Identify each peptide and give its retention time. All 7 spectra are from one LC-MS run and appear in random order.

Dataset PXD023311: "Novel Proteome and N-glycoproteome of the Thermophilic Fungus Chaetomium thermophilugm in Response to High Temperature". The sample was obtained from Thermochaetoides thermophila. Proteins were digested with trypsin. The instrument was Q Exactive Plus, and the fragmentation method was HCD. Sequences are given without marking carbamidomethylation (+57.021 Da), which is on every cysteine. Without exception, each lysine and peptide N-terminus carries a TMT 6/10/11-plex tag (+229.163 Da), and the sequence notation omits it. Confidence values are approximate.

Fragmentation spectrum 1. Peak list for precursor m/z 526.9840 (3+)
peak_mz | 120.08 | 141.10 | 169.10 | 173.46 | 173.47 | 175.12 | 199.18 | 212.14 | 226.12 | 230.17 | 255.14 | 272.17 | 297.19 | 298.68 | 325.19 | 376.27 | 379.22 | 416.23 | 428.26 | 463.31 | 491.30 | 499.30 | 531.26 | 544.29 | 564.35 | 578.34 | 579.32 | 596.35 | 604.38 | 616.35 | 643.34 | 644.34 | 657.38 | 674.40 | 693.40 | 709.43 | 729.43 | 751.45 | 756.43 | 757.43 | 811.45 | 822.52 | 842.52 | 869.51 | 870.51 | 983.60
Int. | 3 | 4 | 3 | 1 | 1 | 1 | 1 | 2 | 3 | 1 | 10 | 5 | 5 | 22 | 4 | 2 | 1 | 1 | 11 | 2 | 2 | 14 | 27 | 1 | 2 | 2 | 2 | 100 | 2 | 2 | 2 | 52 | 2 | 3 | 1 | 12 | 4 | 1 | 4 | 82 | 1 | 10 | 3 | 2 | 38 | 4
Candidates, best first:
1. DADIIIIPAGVPR: 0.99
Interpreted peaks: y6 (596.35), b5 (757.43), b4 (644.34), b6 (870.51), b3 (531.26), y6++ (298.68), y5 (499.30), y7 (709.43), y4 (428.26), y2-NH3 (255.14), y8 (822.52), y2 (272.17), internal PAGV (325.19), a5 (729.43), internal PA-CO (141.10), b7 (983.60), internal PAG (226.12), internal PA (169.10), a6 (842.52), y6-NH3 (579.32), a4 (616.35), y1 (175.12), intact tag (230.17), b2 (416.23)
Retention time: 28.1 min

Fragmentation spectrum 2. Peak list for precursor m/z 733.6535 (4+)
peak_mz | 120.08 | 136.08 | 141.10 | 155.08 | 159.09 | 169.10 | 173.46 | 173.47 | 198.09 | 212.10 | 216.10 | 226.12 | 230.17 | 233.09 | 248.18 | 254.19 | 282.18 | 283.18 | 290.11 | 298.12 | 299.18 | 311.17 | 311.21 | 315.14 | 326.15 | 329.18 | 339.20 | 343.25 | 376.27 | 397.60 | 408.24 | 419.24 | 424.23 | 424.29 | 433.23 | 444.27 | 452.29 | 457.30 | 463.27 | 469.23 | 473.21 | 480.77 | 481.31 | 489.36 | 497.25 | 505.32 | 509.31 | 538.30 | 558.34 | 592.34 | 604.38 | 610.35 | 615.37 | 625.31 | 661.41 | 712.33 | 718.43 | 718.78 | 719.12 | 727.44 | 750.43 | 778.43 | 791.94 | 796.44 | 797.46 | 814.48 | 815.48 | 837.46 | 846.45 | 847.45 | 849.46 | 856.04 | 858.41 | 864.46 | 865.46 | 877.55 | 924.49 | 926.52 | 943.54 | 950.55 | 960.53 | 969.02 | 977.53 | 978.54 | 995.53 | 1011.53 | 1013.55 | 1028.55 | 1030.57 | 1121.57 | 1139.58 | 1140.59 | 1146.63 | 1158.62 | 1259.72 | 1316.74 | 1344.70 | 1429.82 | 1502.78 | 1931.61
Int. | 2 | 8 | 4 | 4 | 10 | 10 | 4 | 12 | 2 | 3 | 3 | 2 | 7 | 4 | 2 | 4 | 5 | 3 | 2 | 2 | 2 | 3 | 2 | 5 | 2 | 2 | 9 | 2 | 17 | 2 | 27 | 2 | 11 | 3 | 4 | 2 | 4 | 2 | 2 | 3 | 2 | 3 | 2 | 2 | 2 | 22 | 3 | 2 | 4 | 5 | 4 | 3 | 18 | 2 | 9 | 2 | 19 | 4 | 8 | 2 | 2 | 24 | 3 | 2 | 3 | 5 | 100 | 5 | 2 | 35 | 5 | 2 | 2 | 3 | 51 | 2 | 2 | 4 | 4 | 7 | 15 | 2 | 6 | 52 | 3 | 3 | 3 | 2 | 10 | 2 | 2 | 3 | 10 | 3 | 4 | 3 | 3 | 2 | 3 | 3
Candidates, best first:
1. LNTGYSIPAIGLGTWQSQPGGVEK: 0.99
Interpreted peaks: y6 (815.48), b7 (978.54), b6 (865.46), b6-H2O (847.45), y6++ (408.24), b5 (778.43), y2 (505.32), y5 (718.43), b4 (615.37), y1 (376.27), b7-H2O (960.53), imm(W) (159.09), internal PA (169.10), y8 (1030.57), b9 (1146.63), y4 (661.41), internal PAIG (339.20), imm(Y) (136.08), intact tag (230.17), a7 (950.55), y17++ (977.53), internal IPA (282.18), internal WQ (315.14), a6 (837.46), b3 (558.34), internal PA-CO (141.10), y7-NH3 (926.52), internal PAIGL (452.29), y3 (604.38), y7 (943.54), b10 (1259.72), internal PG (155.08), internal PGGV (311.17), y12 (1502.78), internal PGG (212.10), internal NT (216.10), y9 (1158.62), y6-H2O (797.46), y10 (1344.70), b11 (1316.74), internal PAIGLG (509.31), y8-NH3 (1013.55), b2 (457.30), internal NT-H2O (198.09), a5 (750.43), y17-NH3++ (969.02), b1 (343.25), b12 (1429.82), y7-H2O++ (463.27), internal QP (226.12), internal GTWQ (473.21), internal GLGT (329.18)
Retention time: 32.2 min

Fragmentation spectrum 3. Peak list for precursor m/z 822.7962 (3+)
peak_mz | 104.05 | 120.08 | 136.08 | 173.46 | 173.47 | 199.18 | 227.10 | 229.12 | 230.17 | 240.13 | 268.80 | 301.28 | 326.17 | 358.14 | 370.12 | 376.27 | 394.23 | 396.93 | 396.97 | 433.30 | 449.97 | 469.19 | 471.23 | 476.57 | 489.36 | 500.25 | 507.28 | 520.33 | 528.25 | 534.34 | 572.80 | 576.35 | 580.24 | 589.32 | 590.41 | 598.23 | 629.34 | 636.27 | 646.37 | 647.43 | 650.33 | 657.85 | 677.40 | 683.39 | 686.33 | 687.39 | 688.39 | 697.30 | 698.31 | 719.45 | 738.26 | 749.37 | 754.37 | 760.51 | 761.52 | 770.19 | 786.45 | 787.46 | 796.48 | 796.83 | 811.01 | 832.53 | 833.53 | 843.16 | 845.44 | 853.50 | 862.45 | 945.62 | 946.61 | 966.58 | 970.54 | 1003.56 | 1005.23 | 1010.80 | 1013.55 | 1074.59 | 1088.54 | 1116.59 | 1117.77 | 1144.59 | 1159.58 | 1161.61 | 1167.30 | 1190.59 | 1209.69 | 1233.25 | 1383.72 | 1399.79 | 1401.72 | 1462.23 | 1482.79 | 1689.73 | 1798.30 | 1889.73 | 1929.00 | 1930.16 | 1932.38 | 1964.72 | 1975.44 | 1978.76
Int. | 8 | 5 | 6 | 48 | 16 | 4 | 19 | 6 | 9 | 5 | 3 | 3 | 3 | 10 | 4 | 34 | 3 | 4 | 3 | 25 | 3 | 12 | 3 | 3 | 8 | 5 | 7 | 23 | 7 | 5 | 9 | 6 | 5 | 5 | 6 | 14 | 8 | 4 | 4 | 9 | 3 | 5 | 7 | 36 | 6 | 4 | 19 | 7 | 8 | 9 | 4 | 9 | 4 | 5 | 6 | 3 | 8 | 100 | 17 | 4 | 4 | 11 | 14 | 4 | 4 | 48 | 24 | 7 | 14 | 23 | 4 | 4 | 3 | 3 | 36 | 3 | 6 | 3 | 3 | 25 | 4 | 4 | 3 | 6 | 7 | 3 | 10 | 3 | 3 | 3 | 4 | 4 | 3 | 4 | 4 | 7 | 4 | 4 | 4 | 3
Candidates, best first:
1. DMIVVPEMIGSVIGIYSGK: 0.99
Interpreted peaks: b5 (787.46), y6 (853.50), y4 (683.39), b7 (1013.55), y1 (376.27), y2 (433.30), b8 (1144.59), y3 (520.33), y7 (966.58), b4 (688.39), internal PE (227.10), y5 (796.48), b11-H2O (1383.72), internal PEM (358.14), intact tag (230.17), imm(M) (104.05), internal PEMIG (528.25), y10 (1209.69), imm(Y) (136.08), b3 (589.32), b12-H2O (1482.79), b11 (1401.72), internal VPE (326.17), internal PEMI (471.23), a8 (1116.59)
Retention time: 37.6 min

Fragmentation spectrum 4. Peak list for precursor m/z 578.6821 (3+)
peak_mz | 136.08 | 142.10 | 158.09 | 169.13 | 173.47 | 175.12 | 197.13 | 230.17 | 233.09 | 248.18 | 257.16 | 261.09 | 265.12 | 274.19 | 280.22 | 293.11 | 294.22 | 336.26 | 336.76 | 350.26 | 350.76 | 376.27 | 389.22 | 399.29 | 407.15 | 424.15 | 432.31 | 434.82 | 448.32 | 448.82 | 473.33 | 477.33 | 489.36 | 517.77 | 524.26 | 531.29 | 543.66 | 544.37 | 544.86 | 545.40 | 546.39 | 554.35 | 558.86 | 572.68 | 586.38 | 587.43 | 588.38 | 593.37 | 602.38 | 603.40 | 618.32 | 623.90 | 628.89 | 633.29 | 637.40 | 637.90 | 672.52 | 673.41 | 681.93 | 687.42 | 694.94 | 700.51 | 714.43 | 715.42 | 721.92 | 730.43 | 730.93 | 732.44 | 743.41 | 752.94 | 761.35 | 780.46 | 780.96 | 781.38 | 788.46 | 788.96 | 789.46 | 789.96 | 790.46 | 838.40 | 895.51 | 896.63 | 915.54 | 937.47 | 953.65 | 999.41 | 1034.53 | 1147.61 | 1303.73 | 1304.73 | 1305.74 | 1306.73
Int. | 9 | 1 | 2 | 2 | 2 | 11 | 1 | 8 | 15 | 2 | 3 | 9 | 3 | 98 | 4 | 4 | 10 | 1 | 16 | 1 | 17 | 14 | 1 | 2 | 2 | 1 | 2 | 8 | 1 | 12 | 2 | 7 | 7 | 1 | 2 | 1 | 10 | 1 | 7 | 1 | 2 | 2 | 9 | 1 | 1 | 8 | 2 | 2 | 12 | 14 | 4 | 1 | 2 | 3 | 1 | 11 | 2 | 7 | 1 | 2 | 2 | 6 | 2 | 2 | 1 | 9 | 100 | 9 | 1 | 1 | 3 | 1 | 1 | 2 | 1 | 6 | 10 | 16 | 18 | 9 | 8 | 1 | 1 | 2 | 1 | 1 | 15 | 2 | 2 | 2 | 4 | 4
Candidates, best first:
1. KIPVGYSAADVR: 0.99
Interpreted peaks: b10++ (730.93), y2 (274.19), b2++ (350.76), y10 (1034.53), b4++ (448.82), b7++ (602.38), b8++ (637.90), y1 (175.12), b1++ (294.22), imm(Y) (136.08), b6++ (558.86), y8 (838.40), intact tag (230.17), b1 (587.43), b9++ (673.41), b5++ (477.33), b2 (700.51), y6 (618.32), y2-NH3 (257.16), y9 (937.47), b8-H2O++ (628.89), b3++ (399.29), a2 (672.52), b7-H2O++ (593.37), y1-NH3 (158.09), internal PV-CO (169.13), y11 (1147.61), y7 (781.38), b4 (896.63), b11++ iso1 (780.96), parent-H2O+++ (572.68), b5 (953.65), y5 (531.29), internal PV (197.13), b11++ (780.46), b10-H2O++ (721.92), y3 (389.22), y10++ (517.77)
Retention time: 16.8 min

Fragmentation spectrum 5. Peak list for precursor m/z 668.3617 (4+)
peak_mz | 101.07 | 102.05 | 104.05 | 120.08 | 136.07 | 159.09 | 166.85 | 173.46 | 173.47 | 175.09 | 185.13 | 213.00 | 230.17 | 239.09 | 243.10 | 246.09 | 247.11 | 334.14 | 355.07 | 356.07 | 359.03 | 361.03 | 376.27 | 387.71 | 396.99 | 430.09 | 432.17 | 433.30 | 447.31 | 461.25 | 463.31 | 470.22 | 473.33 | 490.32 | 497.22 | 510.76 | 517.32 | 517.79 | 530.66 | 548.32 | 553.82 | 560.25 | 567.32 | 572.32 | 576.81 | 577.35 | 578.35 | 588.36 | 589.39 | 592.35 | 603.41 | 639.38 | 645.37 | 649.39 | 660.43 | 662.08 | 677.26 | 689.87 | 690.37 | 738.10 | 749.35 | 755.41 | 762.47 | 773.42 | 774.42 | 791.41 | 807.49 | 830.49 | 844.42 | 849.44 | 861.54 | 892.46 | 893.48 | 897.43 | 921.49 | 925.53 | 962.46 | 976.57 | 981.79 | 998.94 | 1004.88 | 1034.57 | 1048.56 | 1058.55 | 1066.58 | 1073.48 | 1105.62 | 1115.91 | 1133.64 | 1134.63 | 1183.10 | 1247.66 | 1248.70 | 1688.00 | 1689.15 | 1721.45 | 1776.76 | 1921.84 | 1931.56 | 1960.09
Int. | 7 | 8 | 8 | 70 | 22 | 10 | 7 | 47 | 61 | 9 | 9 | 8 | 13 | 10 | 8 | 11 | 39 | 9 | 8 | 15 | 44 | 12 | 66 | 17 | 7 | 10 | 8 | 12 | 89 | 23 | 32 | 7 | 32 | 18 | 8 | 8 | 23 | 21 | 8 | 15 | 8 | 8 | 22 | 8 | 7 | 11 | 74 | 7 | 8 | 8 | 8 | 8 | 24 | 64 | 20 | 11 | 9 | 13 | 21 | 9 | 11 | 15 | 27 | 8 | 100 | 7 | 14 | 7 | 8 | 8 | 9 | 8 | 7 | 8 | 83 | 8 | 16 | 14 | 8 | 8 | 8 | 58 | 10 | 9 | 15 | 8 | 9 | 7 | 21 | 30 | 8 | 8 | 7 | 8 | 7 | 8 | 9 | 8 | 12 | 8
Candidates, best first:
1. STVQEFLVNMSASADVLAMAK: 0.99
Interpreted peaks: b5 (774.42), y2 (447.31), b6 (921.49), y3 (578.35), imm(F) (120.08), y1 (376.27), y4 (649.39), b7 (1034.57), y9 (1134.63), y5 (762.47), b4 (645.37), b3 (517.32), b8 (1133.64), y7 (976.57), intact tag (230.17), internal NM (246.09), y6 (861.54), internal LA (185.13), imm(M) (104.05), imm(E) (102.05), imm(Q) (101.07)
Retention time: 37.7 min

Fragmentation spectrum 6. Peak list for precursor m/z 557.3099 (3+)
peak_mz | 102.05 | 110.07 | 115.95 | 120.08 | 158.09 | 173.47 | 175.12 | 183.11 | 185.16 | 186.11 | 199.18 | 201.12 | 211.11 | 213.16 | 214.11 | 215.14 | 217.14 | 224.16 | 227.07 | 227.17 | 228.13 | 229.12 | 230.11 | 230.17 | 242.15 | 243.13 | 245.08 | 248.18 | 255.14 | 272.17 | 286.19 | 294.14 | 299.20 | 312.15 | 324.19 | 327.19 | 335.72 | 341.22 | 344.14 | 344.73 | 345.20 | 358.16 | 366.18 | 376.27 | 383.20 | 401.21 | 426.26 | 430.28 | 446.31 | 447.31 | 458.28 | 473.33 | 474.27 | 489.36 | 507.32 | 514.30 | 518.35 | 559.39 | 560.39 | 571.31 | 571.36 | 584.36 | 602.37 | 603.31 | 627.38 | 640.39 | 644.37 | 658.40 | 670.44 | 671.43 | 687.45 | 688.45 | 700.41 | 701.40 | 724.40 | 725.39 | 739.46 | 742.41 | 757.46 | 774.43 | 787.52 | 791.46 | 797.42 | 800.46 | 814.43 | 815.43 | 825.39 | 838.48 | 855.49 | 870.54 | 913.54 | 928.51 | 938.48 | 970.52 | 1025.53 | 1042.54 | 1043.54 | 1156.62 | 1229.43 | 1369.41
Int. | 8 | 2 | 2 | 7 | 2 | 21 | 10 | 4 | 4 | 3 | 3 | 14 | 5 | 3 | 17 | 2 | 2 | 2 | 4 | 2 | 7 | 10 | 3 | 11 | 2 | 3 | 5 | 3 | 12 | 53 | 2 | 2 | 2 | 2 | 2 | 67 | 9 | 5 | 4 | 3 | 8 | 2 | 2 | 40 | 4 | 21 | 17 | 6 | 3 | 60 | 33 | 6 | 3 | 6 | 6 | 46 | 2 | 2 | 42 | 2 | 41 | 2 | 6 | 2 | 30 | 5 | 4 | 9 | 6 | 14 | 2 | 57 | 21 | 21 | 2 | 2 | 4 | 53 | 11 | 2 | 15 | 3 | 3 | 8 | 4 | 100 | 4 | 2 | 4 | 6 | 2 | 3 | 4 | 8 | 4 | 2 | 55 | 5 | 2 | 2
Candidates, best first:
1. DILEDLDLLEPR: 0.99
Interpreted peaks: b5 (815.43), b7 (1043.54), y2 (272.17), y6 (742.41), y4 (514.30), b3 (571.36), b2 (458.28), y5 (627.38), b4 (700.41), y3 (401.21), internal DL-CO (201.12), y2-NH3 (255.14), intact tag (230.17), y1 (175.12), internal DL (229.12), b1 (345.20), y8 (970.52), imm(E) (102.05), a2 (430.28), b8 (1156.62), internal ED (245.08), internal ED-H2O (227.07), y7 (855.49), b7-H2O (1025.53), y3-H2O (383.20), internal DLD (344.14), b5-H2O (797.42), internal IL-CO (199.18), internal LE (243.13), b6 (928.51), y1-NH3 (158.09), internal LE-CO (215.14), y6-H2O (724.40), internal LED (358.16), internal IL (227.17)
Retention time: 35.1 min

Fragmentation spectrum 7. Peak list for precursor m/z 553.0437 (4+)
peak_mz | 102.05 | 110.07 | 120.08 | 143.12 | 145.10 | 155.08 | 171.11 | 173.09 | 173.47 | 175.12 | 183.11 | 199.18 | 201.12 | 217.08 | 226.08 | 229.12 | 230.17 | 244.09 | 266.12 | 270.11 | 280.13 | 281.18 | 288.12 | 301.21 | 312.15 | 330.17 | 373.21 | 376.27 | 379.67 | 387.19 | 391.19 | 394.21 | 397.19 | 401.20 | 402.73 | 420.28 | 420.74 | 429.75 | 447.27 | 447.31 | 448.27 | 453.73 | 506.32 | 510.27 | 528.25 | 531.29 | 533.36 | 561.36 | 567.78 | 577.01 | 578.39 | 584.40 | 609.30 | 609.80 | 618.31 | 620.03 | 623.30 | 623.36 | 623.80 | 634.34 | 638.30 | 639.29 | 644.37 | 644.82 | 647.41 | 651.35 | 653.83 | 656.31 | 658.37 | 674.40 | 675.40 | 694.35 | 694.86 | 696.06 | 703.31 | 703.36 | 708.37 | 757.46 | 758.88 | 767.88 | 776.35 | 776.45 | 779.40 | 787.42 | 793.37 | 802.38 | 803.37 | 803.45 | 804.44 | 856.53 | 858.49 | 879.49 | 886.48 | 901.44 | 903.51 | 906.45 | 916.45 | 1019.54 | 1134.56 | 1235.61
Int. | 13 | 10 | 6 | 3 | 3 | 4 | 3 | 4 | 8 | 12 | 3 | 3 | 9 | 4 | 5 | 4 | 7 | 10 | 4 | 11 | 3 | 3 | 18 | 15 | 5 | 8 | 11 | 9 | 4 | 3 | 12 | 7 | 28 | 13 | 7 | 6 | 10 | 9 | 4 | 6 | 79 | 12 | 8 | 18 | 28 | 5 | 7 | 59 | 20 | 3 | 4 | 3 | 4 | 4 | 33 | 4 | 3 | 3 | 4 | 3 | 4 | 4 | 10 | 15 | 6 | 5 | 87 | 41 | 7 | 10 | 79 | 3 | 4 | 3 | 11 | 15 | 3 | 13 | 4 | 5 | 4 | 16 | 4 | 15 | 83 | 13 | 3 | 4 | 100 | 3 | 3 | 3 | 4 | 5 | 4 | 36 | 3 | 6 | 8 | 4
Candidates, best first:
1. AFLNEVATDIIHQHSER: 0.99
Interpreted peaks: b5 (804.44), y11++ (653.83), y6 (793.37), b2 (448.27), b4 (675.40), b3 (561.36), y5 (656.31), y7 (906.45), y10++ (618.31), y6++ (397.19), y4 (528.25), y9++ (567.78), internal ATD (288.12), y8++ (510.27), a5 (776.45), y12++ (703.36), y11-H2O++ (644.82), b1 (301.21), b5-NH3 (787.42), internal EVAT (401.20), imm(E) (102.05), y7++ (453.73), y1 (175.12), y3 (391.19), internal ATD-H2O (270.11), imm(H) (110.07), internal NE (244.09), internal EV-CO (201.12), internal TDI (330.17), y9 (1134.56), a3 (533.36), b4-NH3 (658.37), intact tag (230.17), a4 (647.41), imm(F) (120.08), a2 (420.28), y8 (1019.54), internal NE-H2O (226.08), y13++ (767.88), internal TDI-H2O (312.15), y5-NH3 (639.29), y10 (1235.61), y13-H2O++ (758.88), y10-NH3++ (609.80), b6 (903.51), internal EV (229.12), y5-H2O (638.30), y6-NH3 (776.35), b6-NH3 (886.48), internal HQ (266.12), internal TD (217.08), y12-H2O++ iso1 (694.86), internal AT-H2O (155.08), internal AT (173.09), y10-H2O++ (609.30), internal VA-CO (143.12), internal VATD (387.19), internal VA (171.11), internal AT-CO (145.10), y12-H2O++ (694.35)
Retention time: 29.0 min